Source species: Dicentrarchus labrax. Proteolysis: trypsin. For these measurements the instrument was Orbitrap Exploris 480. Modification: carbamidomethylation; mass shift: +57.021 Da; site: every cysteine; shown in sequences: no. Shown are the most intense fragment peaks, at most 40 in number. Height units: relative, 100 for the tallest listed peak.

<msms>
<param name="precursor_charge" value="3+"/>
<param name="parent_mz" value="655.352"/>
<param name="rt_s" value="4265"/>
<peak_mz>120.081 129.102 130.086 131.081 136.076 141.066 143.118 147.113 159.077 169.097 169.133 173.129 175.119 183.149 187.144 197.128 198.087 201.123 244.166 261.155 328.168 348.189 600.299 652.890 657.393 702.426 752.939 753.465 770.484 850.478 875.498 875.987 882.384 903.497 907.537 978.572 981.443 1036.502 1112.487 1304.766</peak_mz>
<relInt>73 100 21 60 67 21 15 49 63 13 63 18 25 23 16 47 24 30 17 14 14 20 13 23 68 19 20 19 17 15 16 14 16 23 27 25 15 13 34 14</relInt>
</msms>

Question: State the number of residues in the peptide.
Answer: The peptide is 19 residues long.

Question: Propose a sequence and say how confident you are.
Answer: GTGDETVLNVAHIPVLSNK
Reliability: 99%

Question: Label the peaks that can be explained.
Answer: y1 at 147.113, y2 at 261.155, y2^2 at 131.081, y3 at 348.189, y6 at 657.393, y7 at 770.484, y8 at 907.537, y9 at 978.572, y12 at 1304.766, y12^2 at 652.890, y13^2 at 702.426, y14^2 at 752.939, y17^2 at 903.497, b2 at 159.077, y1-H2O at 129.102, y1-NH3 at 130.086, b2-H2O at 141.066, b3-H2O at 198.087, int PV-CO at 169.133, int TV-CO at 173.129, int PV at 197.128, int TV at 201.123

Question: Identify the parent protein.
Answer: Macrophage stimulating 1 (mst1, A0A8P4K5J9), residues 667 to 685.

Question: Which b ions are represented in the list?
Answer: b2.

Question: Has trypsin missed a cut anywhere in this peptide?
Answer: None present.